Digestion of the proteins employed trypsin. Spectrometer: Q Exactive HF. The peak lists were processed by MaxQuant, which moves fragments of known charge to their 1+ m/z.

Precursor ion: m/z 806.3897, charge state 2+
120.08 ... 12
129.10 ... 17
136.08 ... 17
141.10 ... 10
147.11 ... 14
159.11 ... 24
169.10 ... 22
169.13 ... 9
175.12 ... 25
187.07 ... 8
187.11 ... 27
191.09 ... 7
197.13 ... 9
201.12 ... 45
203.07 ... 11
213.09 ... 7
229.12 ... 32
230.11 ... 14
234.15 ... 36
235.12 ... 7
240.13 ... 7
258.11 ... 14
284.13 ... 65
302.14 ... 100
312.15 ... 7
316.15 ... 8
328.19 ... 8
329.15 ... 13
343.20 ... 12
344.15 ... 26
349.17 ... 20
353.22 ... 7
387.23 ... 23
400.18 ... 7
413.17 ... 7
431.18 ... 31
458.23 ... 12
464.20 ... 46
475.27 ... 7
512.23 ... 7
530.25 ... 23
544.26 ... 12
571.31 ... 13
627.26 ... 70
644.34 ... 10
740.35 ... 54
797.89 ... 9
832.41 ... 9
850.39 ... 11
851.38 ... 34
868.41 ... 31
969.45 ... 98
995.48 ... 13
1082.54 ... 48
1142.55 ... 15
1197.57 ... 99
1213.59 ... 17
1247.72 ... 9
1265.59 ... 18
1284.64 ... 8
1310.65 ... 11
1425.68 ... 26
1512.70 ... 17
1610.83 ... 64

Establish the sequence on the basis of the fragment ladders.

For the precursor at m/z 806.3897 in charge state 2+, the neutral mass is 1610.765 Da.

y series, C-terminal end first, starting from the mass of water plus a proton (19.018):
y1 147.11: +128.09 = K
y2 234.15: +87.04 = S
y3 349.17: +115.02 = D
y4 464.20: +115.03 = D
y5 627.26: +163.06 = Y
y6 740.35: +113.09 = L/I
y7 868.41: +128.06 = Q
y8 969.45: +101.04 = T
y9 1082.54: +113.09 = L/I
y10 1197.57: +115.03 = D
y11 1310.65: +113.08 = L/I
y12 1425.68: +115.03 = D
y13 1512.70: +87.02 = S
Final y -> MH+: 99.07 = V

For the b series, read from the N-terminus and start from a proton (1.007):
b2 187.11: +186.10 = a gap consistent with S + V
b3 302.14: +115.03 = D
b5 530.25: +228.11 = a gap consistent with D + L/I, or E + V, or M + P

The matching peptide is VSDIDLTQLYDDSK; 1610.768 Da is its calculated mass. These steps cannot tell L from I.

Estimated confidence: 0.99
Marked peaks:
147.11: y(1)
234.15: y(2)
349.17: y(3)
464.20: y(4)
627.26: y(5)
740.35: y(6)
868.41: y(7)
969.45: y(8)
1082.54: y(9)
1197.57: y(10)
1310.65: y(11)
1425.68: y(12)
1512.70: y(13)
187.11: b(2)
302.14: b(3)
530.25: b(5)
129.10: y(1)-H2O
850.39: y(7)-H2O
851.38: y(7)-NH3
169.10: b(2)-H2O
284.13: b(3)-H2O
512.23: b(5)-H2O
159.11: a(2)
201.12: int(DI-CO)
203.07: int(SD)
229.12: int(DI)
230.11: int(TQ)
316.15: int(SDI)
343.20: int(LTQ)
344.15: int(DID)
431.18: int(SDID)
458.23: int(DLTQ)
136.08: immonium Y